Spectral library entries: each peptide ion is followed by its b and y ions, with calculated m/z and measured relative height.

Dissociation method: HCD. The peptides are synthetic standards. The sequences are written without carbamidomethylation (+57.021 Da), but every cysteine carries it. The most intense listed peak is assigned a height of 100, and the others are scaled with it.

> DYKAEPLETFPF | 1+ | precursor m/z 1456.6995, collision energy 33
607.27: 100 b5
263.14: 53 y2
478.23: 48 b4
1194.57: 31 b10
817.41: 29 b7
850.43: 29 y7
946.45: 25 b8
1047.50: 24 b9
410.21: 18 y3
407.19: 14 b3
704.33: 11 b6
279.10: 5 b2
1178.61: 5 y10
979.48: 3 y8
1341.67: 3 y11

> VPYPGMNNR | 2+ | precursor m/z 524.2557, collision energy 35
688.32: 100 y6
344.66: 36 y6(2+)
851.38: 22 y7
197.13: 21 b2
591.27: 15 y5
948.44: 8 y8
426.20: 5 y7(2+)
360.19: 3 b3
534.25: 3 y4
175.12: 2 y1
403.20: 2 y3
474.72: 2 y8(2+)

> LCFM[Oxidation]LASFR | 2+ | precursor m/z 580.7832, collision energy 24
887.44: 100 y7
274.12: 56 b2
524.24: 44 y8(2+)
480.26: 22 y4
740.38: 22 y6
593.34: 20 y5
409.22: 18 y3
444.23: 12 y7(2+)
568.23: 10 b4
1047.47: 10 y8
421.19: 8 b3
322.19: 5 y2
681.31: 4 b5
752.35: 4 b6
175.12: 3 y1

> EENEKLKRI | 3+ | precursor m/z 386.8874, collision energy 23
450.78: 100 y7(2+)
515.31: 32 y8(2+)
514.28: 31 b8(2+)
329.24: 30 y5(2+)
393.76: 27 y6(2+)
416.30: 14 y3
529.38: 10 y4
265.19: 6 y4(2+)
657.48: 4 y5
259.09: 3 b2
288.20: 3 y2

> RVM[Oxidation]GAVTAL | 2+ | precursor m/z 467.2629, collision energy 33
731.39: 100 b7
132.10: 99 y1
531.27: 98 b5
630.34: 89 b6
203.14: 67 y2
802.42: 67 b8
266.14: 33 b5(2+)
460.23: 31 b4
366.20: 30 b7(2+)
304.19: 7 y3
403.21: 7 b3
230.62: 4 b4(2+)
315.67: 2 b6(2+)
401.72: 2 b8(2+)
256.18: 1 b2

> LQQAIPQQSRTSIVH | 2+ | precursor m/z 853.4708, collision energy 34
1152.61: 100 y10
441.25: 26 b4
156.08: 25 y1
242.15: 25 b2
370.21: 21 b3
1265.70: 9 y11
255.15: 7 y2
1336.73: 7 y12
576.81: 5 y10(2+)
1464.79: 5 y13
1550.86: 4 b14
554.33: 3 b5
799.44: 3 y7
927.50: 3 y8
1055.56: 2 y9
1451.80: 2 b13
633.35: 1 y11(2+)

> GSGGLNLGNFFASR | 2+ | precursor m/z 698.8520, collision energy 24
798.39: 100 y7
1025.52: 38 y9
911.47: 31 y8
480.26: 20 y4
627.32: 19 y5
333.19: 18 y3
372.19: 17 b5
599.31: 16 b7
262.15: 14 y2
741.37: 13 y6
259.10: 10 b4
486.23: 7 b6
626.83: 6 y12(2+)
175.12: 5 y1
569.80: 4 y10(2+)
513.26: 3 y9(2+)
1138.60: 3 y10
598.31: 2 y11(2+)
656.34: 2 b8
670.34: 2 y13(2+)
917.45: 2 b10
145.06: 1 b2
770.38: 1 b9
1135.55: 1 b12
1195.62: 1 y11

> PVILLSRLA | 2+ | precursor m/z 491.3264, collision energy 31
785.52: 100 y7
197.13: 68 b2
672.44: 59 y6
559.36: 39 y5
310.21: 27 b3
884.59: 20 y8
446.27: 18 y4
423.30: 8 b4
390.26: 6 b7(2+)
359.24: 2 y3
446.80: 1 b8(2+)
536.38: 1 b5